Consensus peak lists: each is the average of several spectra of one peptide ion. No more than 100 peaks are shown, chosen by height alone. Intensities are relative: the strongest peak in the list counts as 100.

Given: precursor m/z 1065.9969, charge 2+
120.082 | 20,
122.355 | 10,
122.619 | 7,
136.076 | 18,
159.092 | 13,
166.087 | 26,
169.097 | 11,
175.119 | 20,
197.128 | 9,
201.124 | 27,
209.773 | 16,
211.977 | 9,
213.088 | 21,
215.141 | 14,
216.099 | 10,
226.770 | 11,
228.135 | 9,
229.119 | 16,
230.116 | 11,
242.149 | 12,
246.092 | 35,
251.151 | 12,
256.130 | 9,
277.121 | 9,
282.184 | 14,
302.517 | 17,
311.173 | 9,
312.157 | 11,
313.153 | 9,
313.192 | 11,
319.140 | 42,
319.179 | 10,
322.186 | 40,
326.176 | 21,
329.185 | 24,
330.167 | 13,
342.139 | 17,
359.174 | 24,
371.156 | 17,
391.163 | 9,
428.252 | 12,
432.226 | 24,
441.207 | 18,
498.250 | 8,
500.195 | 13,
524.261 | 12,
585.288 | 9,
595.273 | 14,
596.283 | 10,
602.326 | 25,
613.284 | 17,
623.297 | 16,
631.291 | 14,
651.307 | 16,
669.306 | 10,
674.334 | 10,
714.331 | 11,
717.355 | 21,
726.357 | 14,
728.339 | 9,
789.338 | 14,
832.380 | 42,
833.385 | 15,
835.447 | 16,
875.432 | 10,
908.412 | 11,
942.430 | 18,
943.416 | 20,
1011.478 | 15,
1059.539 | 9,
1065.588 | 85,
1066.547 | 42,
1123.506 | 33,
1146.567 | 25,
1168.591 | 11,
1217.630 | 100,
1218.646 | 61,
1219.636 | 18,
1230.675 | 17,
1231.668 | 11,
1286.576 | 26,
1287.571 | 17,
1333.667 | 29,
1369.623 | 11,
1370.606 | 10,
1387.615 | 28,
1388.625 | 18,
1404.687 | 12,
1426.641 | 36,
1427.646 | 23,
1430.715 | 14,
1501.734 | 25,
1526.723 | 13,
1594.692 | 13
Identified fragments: 319.140 = y2 +HY; 432.226 = y3 +L; 602.326 = y5 +GI; 717.355 = y6 +D; 832.380 = y7 +N[Deamidated]; 1123.506 = y9 +YQ; 1286.576 = y10 +Y; 1387.615 = y11 +T; 229.119 = b2 +ID; 330.167 = b3 +T; 631.291 = b6 +ATE; 942.430 = y8-H2O; 943.416 = y8-NH3; 1369.623 = y11-H2O; 1370.606 = y11-NH3; 312.157 = b3-H2O; 613.284 = b6-H2O; 726.357 = b7-H2O; 201.124 = a2; 136.076 = immonium Y; 833.385 = y7 M+1; 1287.571 = y10 M+1; 1388.625 = y11 M+1
Peptide call: IDTATELTYYQN[Deamidated]DGILHY
Assignment confidence: 99%
Mods: deamidation on N12
Molecular formula: C96H139N21O34
Calculated mass: 2129.9793 Da
Cleavages seen: 11 of 17
From protein: Aconitate hydratase A (acnA, P25516)
Stretches of unproven order: I1-D2, A4-E6, Y10-Q11, G14-I15, H17-Y18

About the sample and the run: The biological material was derived from Escherichia coli. The experiment used HCD for fragmentation.